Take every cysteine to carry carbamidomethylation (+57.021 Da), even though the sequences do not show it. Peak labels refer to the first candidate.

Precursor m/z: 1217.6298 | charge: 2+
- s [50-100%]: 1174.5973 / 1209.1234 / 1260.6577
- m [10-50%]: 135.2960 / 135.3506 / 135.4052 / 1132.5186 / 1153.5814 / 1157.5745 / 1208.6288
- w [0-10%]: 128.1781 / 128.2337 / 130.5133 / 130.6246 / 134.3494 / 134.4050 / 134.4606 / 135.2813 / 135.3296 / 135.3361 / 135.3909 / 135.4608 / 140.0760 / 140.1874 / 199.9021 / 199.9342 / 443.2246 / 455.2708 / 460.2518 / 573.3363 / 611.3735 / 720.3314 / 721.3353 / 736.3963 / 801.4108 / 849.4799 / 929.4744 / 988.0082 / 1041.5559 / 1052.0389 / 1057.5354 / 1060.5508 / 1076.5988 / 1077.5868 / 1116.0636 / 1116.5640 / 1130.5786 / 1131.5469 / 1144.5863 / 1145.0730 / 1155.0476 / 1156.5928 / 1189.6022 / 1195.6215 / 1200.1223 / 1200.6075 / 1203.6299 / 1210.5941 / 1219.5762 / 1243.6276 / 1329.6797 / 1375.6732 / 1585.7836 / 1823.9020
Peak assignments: {"y4": 460.2518, "y5": 573.3363, "y6": 736.3963, "y7": 849.4799, "y10": 1203.6299, "y11": 1260.6577, "y12": 1375.6732, "y16": 1823.9020, "b4": 455.2708, "b5": 611.3735, "b10": 1174.5973, "b14": 1585.7836, "b17^2+": 988.0082, "b18^2+": 1052.0389, "b19^2+": 1116.0636, "b20^2+": 1144.5863, "y4-NH3": 443.2246, "y11-NH3": 1243.6276, "y19-NH3^2+": 1116.5640, "b9-H2O": 1041.5559, "b10-H2O": 1156.5928, "b10-NH3": 1157.5745, "precursor-H2O^2+": 1208.6288, "precursor-NH3^2+": 1209.1234}
Candidate sequences: {"NALRRPSYTN[+0.9840]GPQEIYIQQGK": "confident"}
Calculated monoisotopic mass: 2433.2401 Da
Mass error: +2.0 ppm
Cleavages seen: 12 of 20
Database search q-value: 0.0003
Order taken from the database: N1-R4, P6-T9, P12-E14

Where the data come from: Proteins were subjected to digestion with trypsin. For these measurements the instrument was Orbitrap Exploris 480 and fragmentation was done by HCD.